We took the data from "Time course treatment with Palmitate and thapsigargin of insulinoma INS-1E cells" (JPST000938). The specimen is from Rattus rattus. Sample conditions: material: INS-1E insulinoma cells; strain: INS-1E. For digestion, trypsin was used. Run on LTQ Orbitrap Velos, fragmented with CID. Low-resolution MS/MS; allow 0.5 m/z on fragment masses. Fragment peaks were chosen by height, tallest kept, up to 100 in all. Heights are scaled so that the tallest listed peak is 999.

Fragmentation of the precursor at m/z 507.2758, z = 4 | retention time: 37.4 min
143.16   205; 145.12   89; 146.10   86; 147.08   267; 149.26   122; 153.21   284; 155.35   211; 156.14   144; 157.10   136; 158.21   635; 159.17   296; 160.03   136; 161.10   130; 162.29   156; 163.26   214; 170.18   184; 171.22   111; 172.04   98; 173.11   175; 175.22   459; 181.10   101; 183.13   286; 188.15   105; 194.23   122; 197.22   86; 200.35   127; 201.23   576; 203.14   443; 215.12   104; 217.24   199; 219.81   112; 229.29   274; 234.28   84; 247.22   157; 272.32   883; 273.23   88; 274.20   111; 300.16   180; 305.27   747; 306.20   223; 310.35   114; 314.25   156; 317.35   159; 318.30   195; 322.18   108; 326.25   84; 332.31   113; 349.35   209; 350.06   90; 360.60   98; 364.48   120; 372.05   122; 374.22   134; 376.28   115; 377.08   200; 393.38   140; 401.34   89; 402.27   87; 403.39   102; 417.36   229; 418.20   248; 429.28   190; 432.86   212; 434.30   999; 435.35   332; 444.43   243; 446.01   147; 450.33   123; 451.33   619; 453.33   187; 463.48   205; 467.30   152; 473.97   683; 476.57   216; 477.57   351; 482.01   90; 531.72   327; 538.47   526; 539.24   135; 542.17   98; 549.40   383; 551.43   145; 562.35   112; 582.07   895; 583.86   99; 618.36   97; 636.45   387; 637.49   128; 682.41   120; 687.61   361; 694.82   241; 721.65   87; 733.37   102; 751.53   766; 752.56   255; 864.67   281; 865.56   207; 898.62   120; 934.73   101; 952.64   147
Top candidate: [+304.2054]-EDSDLSELEK[+304.2054]PR
Probability correct: 98%
Competing matches: nothing close
Precursor error: -4.9 ppm | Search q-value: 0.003 | Source protein: Isoform 3 of Sister chromatid cohesion protein PDS5 homolog B (Pds5b, Q6TRW4-3)
Annotated peaks: 175.22 y1+, 272.32 y2+, 473.97 y5++, 538.47 y6++, 582.07 y7++, 434.30 b1+, 549.40 b2+, 636.45 b3+, 751.53 b4+, 476.57 b6++, 158.21 y1-NH3+, 531.72 y11+++ or b7-H2O++, 435.35 b1+ M+1, 637.49 b3+ M+1, 752.56 b4+ M+1